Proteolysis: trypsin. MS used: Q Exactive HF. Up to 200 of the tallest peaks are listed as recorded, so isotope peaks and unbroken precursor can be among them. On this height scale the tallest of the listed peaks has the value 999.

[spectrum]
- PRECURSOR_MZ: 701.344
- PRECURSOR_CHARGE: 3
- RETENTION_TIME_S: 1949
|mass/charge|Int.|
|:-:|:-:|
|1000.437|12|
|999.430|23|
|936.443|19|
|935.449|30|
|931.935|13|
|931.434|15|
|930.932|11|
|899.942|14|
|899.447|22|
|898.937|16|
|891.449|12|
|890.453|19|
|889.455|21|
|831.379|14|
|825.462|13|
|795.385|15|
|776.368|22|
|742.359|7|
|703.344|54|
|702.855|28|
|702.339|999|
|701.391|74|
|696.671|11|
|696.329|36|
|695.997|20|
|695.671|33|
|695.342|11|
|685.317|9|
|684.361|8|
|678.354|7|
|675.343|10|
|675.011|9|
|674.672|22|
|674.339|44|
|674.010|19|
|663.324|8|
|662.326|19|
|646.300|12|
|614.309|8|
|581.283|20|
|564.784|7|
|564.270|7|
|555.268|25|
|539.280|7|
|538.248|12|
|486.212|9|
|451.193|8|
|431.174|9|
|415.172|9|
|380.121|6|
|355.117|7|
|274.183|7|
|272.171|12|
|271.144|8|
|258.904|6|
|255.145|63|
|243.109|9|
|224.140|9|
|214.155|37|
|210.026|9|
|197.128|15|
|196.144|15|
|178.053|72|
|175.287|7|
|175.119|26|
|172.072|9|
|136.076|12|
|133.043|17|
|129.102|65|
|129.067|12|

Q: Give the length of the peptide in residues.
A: Residue count: 17.

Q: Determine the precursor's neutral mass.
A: The m/z less the proton mass (1.00728), all multiplied by 3, is 2101.010 Da.

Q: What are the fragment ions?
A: C(cam) immonium (133.043), Y immonium (136.076), y1 (175.119), a2 (214.155), b2-H2O (224.140), y2 (274.183), b5-NH3 (539.280), y9-H2O++ (555.268), y9++ (564.270), y4 (581.283), b6 (684.361), p-H2O+++ (695.342), p-NH3+++ (695.671), y6 (795.385), y13++ (831.379), y15-CH4SO++ (898.937), y15-CH4SO++ 13C (899.447), y15-CH4SO++ 13C2 (899.942), y15++ (930.932), y15++ 13C (931.434), y15++ 13C2 (931.935), y8 (999.430), y8 13C (1000.437)

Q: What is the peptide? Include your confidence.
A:
1) QIAKDQQYKGM(+15.99)VDC(+57.02)FVR - 0.99

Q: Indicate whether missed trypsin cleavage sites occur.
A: Missed sites: 2, after K4 and K9.